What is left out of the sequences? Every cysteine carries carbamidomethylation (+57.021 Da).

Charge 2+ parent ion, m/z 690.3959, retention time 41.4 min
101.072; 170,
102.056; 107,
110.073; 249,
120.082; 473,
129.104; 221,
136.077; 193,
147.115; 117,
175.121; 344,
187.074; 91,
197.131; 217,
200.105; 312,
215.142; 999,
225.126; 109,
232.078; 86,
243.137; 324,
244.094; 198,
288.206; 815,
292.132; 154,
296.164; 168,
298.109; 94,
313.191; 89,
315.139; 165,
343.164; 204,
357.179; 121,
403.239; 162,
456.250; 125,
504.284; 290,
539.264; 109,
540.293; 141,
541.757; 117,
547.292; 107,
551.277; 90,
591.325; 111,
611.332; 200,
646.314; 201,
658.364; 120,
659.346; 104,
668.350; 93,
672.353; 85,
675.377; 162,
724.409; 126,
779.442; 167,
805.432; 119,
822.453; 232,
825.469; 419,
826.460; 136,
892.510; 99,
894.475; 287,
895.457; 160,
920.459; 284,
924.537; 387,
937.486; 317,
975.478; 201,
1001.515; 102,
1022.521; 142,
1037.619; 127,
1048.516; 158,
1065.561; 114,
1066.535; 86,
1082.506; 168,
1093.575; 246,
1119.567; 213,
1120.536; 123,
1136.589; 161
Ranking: {"VGGEIVTIAHLDR": 0.98}
Modifications: none; Precursor error: +14.8 ppm; Bonds covered: 8 of 12; Source protein: Coatomer subunit beta' (COPB2, P35606); Species: Homo sapiens; Precursor neutral mass: 1378.777 Da
Interpreted peaks: 102.056 (imm. E), 110.073 (imm. H), 129.104 (a2+), 175.121 (y1+), 343.164 (b4+), 403.239 (y3+), 456.250 (b5+), 540.293 (y4+), 611.332 (y5+), 724.409 (y6+), 825.469 (y7+), 924.537 (y8+), 1037.619 (y9+)

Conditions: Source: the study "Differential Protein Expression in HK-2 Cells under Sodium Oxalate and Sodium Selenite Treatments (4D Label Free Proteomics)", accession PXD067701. Species sampled: Homo sapiens. The enzyme used for digestion was trypsin. Fragmentation was carried out by HCD, with Q Exactive as the instrument.